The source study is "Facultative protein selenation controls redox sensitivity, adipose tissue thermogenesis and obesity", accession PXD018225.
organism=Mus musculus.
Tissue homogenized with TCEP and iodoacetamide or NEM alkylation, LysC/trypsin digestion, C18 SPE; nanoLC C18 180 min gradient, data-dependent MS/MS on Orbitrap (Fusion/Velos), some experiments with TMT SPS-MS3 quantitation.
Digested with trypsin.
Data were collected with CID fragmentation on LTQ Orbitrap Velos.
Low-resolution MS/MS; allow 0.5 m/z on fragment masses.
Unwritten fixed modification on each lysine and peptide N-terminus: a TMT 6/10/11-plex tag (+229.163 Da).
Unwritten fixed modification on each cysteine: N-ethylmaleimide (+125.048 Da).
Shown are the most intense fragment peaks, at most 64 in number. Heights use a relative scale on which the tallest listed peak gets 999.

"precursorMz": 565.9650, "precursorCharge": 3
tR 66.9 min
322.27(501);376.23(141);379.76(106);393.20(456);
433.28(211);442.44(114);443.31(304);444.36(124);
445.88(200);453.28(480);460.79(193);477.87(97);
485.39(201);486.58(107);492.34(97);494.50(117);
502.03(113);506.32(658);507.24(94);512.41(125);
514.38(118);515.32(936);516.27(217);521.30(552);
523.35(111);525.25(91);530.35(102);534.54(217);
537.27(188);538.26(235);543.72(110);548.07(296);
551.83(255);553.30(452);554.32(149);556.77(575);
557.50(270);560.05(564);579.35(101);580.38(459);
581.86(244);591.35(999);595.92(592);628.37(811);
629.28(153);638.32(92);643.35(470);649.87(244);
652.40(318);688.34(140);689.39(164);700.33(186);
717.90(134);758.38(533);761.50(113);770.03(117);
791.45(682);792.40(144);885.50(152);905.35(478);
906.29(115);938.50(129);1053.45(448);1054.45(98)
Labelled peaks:
ion	m/z
y3	393.20
y4	506.32
y5	643.35
y5(2+)	322.27
y6	758.38
y6(2+)	379.76
y7	905.35
y7(2+)	453.28
y9(2+)	591.35
b3	515.32
b4	628.37
b5	791.45
b6	938.50
b7	1053.45
b8(2+)	595.92
b9(2+)	652.40
b10(2+)	717.90
b11(2+)	761.50
b6-H2O(2+)	460.79
precursor-H2O(3+)	560.05
y4 iso1	507.24
b3 iso1	516.27
b4 iso1	629.28
b5 iso1	792.40
y7 iso1	906.29
b7 iso1	1054.45
Rank 1: AVDLYFDHLMSR [very high]
Modifications: only the fixed ones | Formula: C74[13C]4H119N18[15N]O21S | Error: +4.6 ppm | Backbone bonds with an ion: 9 of 11 | Protein match: Beta-galactosidase (Glb1l2, A0A0R4J0L1) | Position in protein: 186-197